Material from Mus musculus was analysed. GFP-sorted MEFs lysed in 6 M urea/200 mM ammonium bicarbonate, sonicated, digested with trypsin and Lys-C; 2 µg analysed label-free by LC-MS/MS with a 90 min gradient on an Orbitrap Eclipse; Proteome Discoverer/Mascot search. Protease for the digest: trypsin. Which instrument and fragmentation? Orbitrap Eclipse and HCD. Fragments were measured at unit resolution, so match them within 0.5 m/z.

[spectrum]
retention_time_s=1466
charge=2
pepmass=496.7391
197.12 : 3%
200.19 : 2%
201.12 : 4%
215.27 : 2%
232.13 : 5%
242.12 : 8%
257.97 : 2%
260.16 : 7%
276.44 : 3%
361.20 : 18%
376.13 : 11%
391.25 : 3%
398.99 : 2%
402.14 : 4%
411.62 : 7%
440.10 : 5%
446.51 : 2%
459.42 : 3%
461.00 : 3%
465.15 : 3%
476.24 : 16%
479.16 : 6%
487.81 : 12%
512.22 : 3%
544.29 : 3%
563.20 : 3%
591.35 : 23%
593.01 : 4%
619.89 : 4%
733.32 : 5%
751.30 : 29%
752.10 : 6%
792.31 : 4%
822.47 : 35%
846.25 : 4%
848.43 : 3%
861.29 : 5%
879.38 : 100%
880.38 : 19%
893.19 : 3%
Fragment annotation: 260.16 y(2)+; 361.20 y(3)+; 376.13 y(6)++; 402.14 b(4)+; 411.62 y(7)++; 476.24 y(4)+; 487.81 parent-H2O++; 591.35 y(5)+; 751.30 y(6)+; 822.47 y(7)+; 846.25 b(8)+; 861.29 y(8)-H2O+; 879.38 y(8)+; 880.38 y(8)+ 13C
Suggested sequence: LGAC(+57.02)N(+0.98)DTLK
Probability: 0.99
Could also be: n/a
Formula: C40H69N11O16S; Theoretical neutral mass: 991.4644 Da; Precursor mass error: -0.8 ppm; Matched intensity: 75%; Protein: Antithrombin-III (Serpinc1, P32261); Organism: Mus musculus; Neutral mass: 991.464 Da; Stretches of unproven order: none